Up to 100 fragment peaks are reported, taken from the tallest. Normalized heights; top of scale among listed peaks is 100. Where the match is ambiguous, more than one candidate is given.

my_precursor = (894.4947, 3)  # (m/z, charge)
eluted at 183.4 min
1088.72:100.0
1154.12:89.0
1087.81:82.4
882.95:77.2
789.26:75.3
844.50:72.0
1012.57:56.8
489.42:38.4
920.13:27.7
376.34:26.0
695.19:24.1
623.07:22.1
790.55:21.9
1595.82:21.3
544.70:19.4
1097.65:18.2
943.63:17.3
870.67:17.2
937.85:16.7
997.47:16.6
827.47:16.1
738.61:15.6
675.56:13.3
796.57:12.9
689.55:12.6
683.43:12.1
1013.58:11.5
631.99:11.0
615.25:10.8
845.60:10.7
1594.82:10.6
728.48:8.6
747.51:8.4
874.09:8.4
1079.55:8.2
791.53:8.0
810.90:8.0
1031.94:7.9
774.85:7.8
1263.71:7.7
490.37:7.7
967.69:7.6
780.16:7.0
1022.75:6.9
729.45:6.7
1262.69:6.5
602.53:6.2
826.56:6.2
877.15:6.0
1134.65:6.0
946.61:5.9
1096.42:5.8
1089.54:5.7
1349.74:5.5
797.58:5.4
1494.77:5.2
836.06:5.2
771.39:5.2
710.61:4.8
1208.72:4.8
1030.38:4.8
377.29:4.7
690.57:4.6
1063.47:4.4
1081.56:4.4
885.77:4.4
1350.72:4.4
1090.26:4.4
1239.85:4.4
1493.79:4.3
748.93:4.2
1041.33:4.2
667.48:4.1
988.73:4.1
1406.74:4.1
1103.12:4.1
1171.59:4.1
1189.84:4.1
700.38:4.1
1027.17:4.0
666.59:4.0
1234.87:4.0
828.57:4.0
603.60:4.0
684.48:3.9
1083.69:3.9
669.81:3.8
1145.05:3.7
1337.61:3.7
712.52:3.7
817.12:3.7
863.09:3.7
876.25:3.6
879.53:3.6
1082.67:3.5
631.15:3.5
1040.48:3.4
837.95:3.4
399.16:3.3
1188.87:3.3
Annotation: 376.34 is y1, 489.42 is y2, 602.53 is y3, 689.55 is y4, 790.55 is y5, 1087.81 is y8, 544.70 is y8^2+, 1188.87 is y9, 710.61 is y12^2+, 943.63 is y16^2+, 683.43 is b4, 796.57 is b5, 1012.57 is b7, 1262.69 is b9, 631.99 is b9^2+, 1349.74 is b10, 675.56 is b10^2+, 1406.74 is b11, 1493.79 is b12, 747.51 is b12^2+, 1594.82 is b13, 946.61 is b16^2+, 997.47 is b17^2+, 879.53 is b6-H2O, 695.19 is b11-H2O^2+, 738.61 is b12-H2O^2+, 789.26 is b13-H2O^2+, 377.29 is y1 M+1, 490.37 is y2 M+1, 684.48 is b4 M+1, 690.57 is y4 M+1, 791.53 is y5 M+1, 797.58 is b5 M+1, 1013.58 is b7 M+1, 1350.72 is b10 M+1
Candidates: {"[TMT6plex]-QEPVITDSYSGSTPSITSLIK[TMT6plex]": 0.99}
Elemental formula: C113[13C]8H199N25[15N]2O40
Calculated mass: 2680.4577 Da
Error: +1.7 ppm
Bond coverage: 13 of 20
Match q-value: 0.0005
Taxon: Homo sapiens
Neutral mass: 2680.462 Da
Residues whose order the peaks leave open: Q1-V4, T6-D7, S8-Y9, P14-I16

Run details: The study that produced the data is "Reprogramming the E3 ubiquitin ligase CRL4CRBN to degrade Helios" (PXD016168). The analysed material came from Homo sapiens. Conditions of this sample: run type: fraction series; strain: Jurkat; material: cells; health: T-cell acute lymphoblastic leukemia cell line; time: 4 hours; tmt channels: vehicle (DMSO) x3, ALV1 1 µM, ALV2 1 µM; fraction: 15. The peptides come from proteins digested with trypsin. Tandem mass spectra were obtained on Orbitrap Fusion Lumos by means of CID fragmentation. Fragment m/z values are accurate only to about 0.5.